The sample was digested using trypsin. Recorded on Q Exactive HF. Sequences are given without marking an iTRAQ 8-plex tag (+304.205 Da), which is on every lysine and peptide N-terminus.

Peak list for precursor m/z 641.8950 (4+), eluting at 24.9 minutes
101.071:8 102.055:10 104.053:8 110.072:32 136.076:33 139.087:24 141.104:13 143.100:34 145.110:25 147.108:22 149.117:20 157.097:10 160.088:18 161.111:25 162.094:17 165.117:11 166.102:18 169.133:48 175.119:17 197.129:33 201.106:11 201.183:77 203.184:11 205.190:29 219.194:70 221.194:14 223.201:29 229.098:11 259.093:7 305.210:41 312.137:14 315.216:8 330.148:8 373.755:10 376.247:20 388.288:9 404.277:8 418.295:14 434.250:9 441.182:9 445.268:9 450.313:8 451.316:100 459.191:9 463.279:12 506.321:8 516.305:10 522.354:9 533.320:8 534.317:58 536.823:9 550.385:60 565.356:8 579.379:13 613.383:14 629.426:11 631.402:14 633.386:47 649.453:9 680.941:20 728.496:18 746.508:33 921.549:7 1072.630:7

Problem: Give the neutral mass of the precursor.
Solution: Neutral mass: 2563.551 Da; formula: (m/z − 1.00728) × 4.

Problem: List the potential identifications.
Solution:
1. ASAVPVKVPMTEPVVK	almost certain, 99%

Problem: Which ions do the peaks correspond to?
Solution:
- 451.316: y1
- 550.385: y2
- 534.317: b3
- 633.386: b4
- 305.210: tag ion
- 746.508: y4
- 376.247: b1
- 680.941: b8++
- 728.496: y4-H2O
- 312.137: int(PMT-H2O)
- 631.402: b7++
- 463.279: b2
- 629.426: int(PVK)
- 102.055: imm E
- 516.305: b3-H2O
- 373.755: y4++
- 445.268: b2-H2O
- 459.191: int(PMTE)
- 649.453: y3
- 104.053: imm M
- 506.321: a3
- 330.148: int(PMT)

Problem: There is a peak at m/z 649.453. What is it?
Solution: m/z 649.453: y3, the last 3 residues (VVK), charge 1+.

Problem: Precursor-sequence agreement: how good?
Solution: The deviation from the calculated m/z of 641.8958 is -1.2 ppm.